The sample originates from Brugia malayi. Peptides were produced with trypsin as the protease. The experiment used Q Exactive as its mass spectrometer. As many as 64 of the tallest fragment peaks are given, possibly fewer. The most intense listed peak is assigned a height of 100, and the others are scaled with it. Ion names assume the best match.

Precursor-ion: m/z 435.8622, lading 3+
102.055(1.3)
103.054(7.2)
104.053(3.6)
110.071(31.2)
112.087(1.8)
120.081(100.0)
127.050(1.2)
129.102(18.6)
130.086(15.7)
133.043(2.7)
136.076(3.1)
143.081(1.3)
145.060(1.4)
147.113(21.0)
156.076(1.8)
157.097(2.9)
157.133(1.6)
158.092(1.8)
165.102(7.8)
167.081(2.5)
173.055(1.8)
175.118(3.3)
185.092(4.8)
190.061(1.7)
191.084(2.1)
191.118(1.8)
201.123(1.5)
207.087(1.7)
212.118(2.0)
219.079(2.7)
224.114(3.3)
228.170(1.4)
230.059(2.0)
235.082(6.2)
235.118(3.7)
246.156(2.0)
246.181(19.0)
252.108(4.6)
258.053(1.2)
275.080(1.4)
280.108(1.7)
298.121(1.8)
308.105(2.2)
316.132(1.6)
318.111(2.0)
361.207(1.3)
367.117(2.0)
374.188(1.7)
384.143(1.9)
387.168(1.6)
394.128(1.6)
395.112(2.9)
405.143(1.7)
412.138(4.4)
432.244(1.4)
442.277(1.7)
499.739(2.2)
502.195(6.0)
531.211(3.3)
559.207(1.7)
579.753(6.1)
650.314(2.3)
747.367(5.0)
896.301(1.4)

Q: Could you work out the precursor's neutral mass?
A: Mass (neutral) 1304.565 Da, computed as (m/z − 1.00728) × 3.

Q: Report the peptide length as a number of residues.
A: Residue count: 11.

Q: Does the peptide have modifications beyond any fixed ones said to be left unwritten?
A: Yes. Mods: carbamidomethylation on C2.

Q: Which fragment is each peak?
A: y1 +K (147.113), y2 +V (246.181), y3 +D (361.207), y4 +A (432.244), y6 +SM (650.314), y7 +P (747.367), y7^2+ (374.188), y9^2+ +NH (499.739), y10^2+ +C(cam) (579.753), b2 +FC(cam) (308.105), b4 +NH (559.207), b4^2+ (280.108), y1-H2O (129.102), y1-NH3 (130.086), y2-H2O (228.170), a4 (531.211), internal PS-CO (157.097), internal PS-H2O (167.081), internal PS (185.092), internal SM-CO (191.084), internal SM (219.079), internal NH-CO (224.114), internal HP (235.118), internal NH (252.108), internal C(cam)N (275.080), internal PSM-H2O (298.121), internal PSM (316.132), internal MAD (318.111), internal PSMA (387.168), internal SMAD (405.143), internal C(cam)NH (412.138), internal PSMAD (502.195), M immonium (104.053), H immonium (110.071), F immonium (120.081), C(cam) immonium (133.043)

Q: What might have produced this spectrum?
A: FC(cam)NHPSMADVK (prob. 99%)